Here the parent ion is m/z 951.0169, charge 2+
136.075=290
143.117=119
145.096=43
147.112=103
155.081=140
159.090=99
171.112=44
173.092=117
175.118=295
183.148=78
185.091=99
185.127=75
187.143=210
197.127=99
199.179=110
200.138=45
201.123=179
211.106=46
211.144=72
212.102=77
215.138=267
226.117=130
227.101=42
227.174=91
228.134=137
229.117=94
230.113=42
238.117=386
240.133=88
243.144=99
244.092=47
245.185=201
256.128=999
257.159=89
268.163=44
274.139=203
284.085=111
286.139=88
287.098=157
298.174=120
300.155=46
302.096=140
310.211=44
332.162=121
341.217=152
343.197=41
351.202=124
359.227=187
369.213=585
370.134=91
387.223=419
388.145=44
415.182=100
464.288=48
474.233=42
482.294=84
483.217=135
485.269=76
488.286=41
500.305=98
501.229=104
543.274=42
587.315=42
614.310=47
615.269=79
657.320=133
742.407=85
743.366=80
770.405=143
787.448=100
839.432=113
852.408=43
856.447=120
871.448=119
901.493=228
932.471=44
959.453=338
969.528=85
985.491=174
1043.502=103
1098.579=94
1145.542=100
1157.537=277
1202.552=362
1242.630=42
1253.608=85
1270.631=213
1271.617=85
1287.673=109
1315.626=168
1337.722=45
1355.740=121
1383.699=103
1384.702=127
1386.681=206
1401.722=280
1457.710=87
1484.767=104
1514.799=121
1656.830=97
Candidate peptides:
1. ATTLIND(cam)TINKLEGDLL [moderate]
Measured neutral mass: 1900.019 Da
Identified fragments:
ion	m/z
y2	245.185
y7	787.448
y8	901.493
y11	1287.673
y12	1401.722
y13	1514.799
b2	173.092
b3	274.139
b4	387.223
b5	500.305
b12	1355.740
b15	1656.830
y2-H2O	227.174
y11-NH3	1270.631
y12-H2O	1383.699
y12-NH3	1384.702
y15-NH3 2+	856.447
b2-H2O	155.081
b3-H2O	256.128
b4-H2O	369.213
b5-H2O	482.294
b12-H2O	1337.722
a2	145.096
a4	359.227
internal EGD-H2O	284.085
internal GDL	286.139
internal LEG	300.155
internal EGD	302.096
internal LIN	341.217
internal ND(cam)T-H2O	370.134
internal ND(cam)T	388.145
internal LEGD	415.182
internal NKLE	485.269
internal IND(cam)T	501.229

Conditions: Organism: Phaeodactylum tricornutum. Conditions of this sample: material: cells. The digest was prepared with trypsin. Acquisition was done on Q Exactive Plus.